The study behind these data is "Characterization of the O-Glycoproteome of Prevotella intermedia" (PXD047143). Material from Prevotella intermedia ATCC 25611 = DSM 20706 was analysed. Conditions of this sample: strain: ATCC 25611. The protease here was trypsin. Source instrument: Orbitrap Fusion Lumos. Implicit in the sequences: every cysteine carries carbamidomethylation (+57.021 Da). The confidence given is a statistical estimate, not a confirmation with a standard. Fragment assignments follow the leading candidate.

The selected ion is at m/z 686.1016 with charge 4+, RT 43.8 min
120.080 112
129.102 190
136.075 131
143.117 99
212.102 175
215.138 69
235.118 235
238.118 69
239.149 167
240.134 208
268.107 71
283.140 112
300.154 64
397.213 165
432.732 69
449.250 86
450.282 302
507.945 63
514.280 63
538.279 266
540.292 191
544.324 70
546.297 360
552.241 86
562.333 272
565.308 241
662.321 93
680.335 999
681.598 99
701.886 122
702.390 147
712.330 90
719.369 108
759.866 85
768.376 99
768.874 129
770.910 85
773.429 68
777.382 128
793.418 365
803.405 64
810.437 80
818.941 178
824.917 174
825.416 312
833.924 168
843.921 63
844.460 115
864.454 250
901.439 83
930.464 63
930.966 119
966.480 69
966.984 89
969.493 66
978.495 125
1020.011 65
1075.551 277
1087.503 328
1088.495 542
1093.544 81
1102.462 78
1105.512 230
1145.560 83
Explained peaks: 450.282 is y3 | 565.308 is y4 | 680.335 is y5 | 793.418 is y6 | 397.213 is y6 2+ | 864.454 is y7 | 432.732 is y7 2+ | 978.495 is y8 | 1075.551 is y9 | 538.279 is y9 2+ | 701.886 is y12 2+ | 818.941 is y14 2+ | 546.297 is y14 3+ | 969.493 is y17 2+ | 1020.011 is y18 2+ | 1093.544 is y19 2+ | 1105.512 is b10 | 777.382 is b14 2+ | 833.924 is b15 2+ | 129.102 is y1-H2O | 662.321 is y5-H2O | 810.437 is y14-NH3 2+ | 239.149 is b2-H2O | 240.134 is b2-NH3 | 120.080 is b2-H2O 2+ | 901.439 is b8-H2O | 1087.503 is b10-H2O | 1088.495 is b10-NH3 | 712.330 is b13-NH3 2+ | 768.376 is b14-H2O 2+ | 768.874 is b14-NH3 2+ | 824.917 is b15-H2O 2+ | 825.416 is b15-NH3 2+ | 930.464 is b17-H2O 2+ | 930.966 is b17-NH3 2+ | 966.480 is b18-NH3 2+ | 681.598 is parent-H2O 4+ | 212.102 is internal PN | 215.138 is internal TL | 235.118 is internal PH | 283.140 is internal PNA | 300.154 is internal GLE | 449.250 is internal PHTL | 562.333 is internal PHTLL | 702.390 is y12 2+ iso1 | 966.984 is b18-NH3 2+ iso1
Potential peptides:
- QKGLEFTDADPHTLLPNALDDFRK (0.99)
Formula: C122H189N33O39
Cleavages seen: 13 of 23
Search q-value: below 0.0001